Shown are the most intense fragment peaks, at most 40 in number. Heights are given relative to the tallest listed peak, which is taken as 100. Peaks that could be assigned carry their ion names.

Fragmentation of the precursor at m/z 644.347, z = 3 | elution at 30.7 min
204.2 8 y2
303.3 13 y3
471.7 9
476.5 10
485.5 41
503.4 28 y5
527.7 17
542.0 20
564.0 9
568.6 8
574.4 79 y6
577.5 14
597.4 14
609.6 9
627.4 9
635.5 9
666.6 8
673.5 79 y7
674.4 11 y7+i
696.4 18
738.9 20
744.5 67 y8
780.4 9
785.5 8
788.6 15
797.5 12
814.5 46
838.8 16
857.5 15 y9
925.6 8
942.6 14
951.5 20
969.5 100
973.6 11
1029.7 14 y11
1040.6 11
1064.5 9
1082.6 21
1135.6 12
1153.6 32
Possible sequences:
#1 (cam)-IATMNNVTGDLAVATVVGK | 0.20
#2 IATM(cam)NNVTGDLAVATVVGK | 0.10
#3 IATMNNVTGD(cam)LAVATVVGK | 0.05

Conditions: Recorded for this sample: run type: fraction series; organism: Candidatus Nanohaloarchaeum antarcticus with Halorubrum lacusprofundi (enrichment co-culture); material: cells (whole cell protein extract); extract: SDS-PAGE gel slice, in-gel trypsin digest; fraction: gel slice below 52 kDa. The proteins had been digested by trypsin. Tandem mass spectra were obtained on Orbitrap Fusion Lumos. Fragment tolerance: 0.5 m/z.